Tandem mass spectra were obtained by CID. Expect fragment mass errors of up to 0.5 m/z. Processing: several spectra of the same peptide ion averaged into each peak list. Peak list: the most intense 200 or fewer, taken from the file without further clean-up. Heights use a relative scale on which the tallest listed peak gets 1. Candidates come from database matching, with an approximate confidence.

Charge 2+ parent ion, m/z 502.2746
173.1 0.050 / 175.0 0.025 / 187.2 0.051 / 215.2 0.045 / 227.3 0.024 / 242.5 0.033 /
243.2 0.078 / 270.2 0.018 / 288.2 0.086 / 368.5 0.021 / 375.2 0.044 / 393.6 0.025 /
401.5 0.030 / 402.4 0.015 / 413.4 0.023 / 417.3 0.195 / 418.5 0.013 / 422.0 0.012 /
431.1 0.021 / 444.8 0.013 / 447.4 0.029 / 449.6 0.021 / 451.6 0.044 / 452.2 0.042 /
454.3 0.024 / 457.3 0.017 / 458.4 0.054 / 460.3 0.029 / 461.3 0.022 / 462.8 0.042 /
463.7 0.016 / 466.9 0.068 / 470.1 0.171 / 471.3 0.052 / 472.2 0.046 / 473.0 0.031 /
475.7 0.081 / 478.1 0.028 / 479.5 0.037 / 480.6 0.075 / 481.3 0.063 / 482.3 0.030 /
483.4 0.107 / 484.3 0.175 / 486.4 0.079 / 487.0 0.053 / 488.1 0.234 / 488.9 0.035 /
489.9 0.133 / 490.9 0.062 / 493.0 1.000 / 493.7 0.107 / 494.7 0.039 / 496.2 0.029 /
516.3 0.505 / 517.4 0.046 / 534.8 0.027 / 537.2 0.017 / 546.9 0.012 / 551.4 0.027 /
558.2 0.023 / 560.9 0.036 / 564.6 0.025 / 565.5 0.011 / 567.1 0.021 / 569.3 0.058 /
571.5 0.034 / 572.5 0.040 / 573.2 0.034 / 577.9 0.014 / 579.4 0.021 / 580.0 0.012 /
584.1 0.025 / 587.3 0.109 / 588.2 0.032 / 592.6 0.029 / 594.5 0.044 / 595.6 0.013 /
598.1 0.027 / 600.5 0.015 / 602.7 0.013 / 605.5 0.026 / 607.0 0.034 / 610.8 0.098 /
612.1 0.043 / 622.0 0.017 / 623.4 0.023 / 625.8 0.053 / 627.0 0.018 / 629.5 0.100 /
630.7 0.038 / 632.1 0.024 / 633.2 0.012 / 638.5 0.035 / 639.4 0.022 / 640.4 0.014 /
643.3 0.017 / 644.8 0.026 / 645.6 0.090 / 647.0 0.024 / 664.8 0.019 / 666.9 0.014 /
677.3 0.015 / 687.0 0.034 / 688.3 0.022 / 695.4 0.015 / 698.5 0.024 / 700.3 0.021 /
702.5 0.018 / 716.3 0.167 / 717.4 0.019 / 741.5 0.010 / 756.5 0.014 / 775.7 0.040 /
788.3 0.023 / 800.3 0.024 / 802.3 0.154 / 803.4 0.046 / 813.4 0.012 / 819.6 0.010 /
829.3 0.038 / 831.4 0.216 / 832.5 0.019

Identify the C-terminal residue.
R = arginine.

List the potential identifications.
ATDSLVELR
Confidence in the match: high
Lower-ranked matches: none found

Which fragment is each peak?
b2+	173.1
y2+ or b3+	288.2
b4+	375.2
y3+	417.3
b5-H2O+	470.1
b5-H2O+ M+1	471.3
b5+	488.1
p-H2O++	493.0
y4+	516.3
y4+ M+1	517.4
b6-H2O+	569.3
b6+	587.3
b6+ M+1	588.2
y5+	629.5
b7+ or y6+	716.3
y7+	831.4
y7+ M+1	832.5

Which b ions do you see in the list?
b2, b4, b5 and b6.

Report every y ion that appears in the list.
y3, y4, y5 and y7.